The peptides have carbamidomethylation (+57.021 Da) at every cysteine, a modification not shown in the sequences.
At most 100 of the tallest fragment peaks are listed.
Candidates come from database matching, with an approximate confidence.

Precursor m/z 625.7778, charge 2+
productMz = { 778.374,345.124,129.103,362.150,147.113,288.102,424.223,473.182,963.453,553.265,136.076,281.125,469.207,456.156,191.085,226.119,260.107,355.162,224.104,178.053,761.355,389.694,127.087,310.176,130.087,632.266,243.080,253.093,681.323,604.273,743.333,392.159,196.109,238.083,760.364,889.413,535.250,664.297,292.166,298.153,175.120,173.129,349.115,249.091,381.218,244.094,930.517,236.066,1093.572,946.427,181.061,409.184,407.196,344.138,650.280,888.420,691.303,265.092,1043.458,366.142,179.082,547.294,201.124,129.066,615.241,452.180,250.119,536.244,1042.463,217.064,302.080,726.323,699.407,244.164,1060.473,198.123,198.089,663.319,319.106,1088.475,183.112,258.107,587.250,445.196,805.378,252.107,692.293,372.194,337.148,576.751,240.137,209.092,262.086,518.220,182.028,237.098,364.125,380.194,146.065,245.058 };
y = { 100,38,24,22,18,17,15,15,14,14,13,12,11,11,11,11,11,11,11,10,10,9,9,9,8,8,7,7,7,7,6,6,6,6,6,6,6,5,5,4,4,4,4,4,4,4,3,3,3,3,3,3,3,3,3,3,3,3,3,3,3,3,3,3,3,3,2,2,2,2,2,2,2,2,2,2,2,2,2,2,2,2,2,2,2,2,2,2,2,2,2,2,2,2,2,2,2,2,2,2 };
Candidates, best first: {"(+26.02)-M(+15.99)NGQPQENYK": "90%"}
PTMs: an acetaldehyde adduct on the N-terminus and oxidation on M1
Mass error: +1.0 ppm
Share of listed intensity explained: 66%
Bonds covered: 8 of 9
Neutral mass: 1249.541 Da
Order not shown by the fragments: M1-N2
Marked peaks:
m/z 147.113: y1
m/z 310.176: y2
m/z 424.223: y3
m/z 553.265: y4
m/z 681.323: y5
m/z 778.374: y6
m/z 389.694: y6++
m/z 963.453: y8
m/z 288.102: b2
m/z 345.124: b3
m/z 473.182: b4
m/z 129.103: y1-H2O
m/z 130.087: y1-NH3
m/z 292.166: y2-H2O
m/z 407.196: y3-NH3
m/z 535.250: y4-H2O
m/z 664.297: y5-NH3
m/z 760.364: y6-H2O
m/z 761.355: y6-NH3
m/z 888.420: y7-H2O
m/z 889.413: y7-NH3
m/z 946.427: y8-NH3
m/z 1060.473: y9-NH3
m/z 224.104: b2-CH4SO
m/z 281.125: b3-CH4SO
m/z 409.184: b4-CH4SO
m/z 456.156: b4-NH3
m/z 146.065: a1
m/z 260.107: a2
m/z 198.123: internal QP-CO
m/z 226.119: internal QP
m/z 244.094: internal EN
m/z 258.107: internal QE
m/z 355.162: internal PQE
m/z 469.207: internal PQEN
m/z 632.266: internal PQENY
m/z 136.076: imm Y

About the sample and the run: The sample analysed here came from Homo sapiens. Experimental condition: strain: HEK293T; material: cell lysate; genotype: overexpression of Flag-GPX4; extract: anti-Flag immunoprecipitation. The proteins were cleaved with trypsin. Tandem mass spectra were obtained on LTQ Orbitrap by means of HCD fragmentation.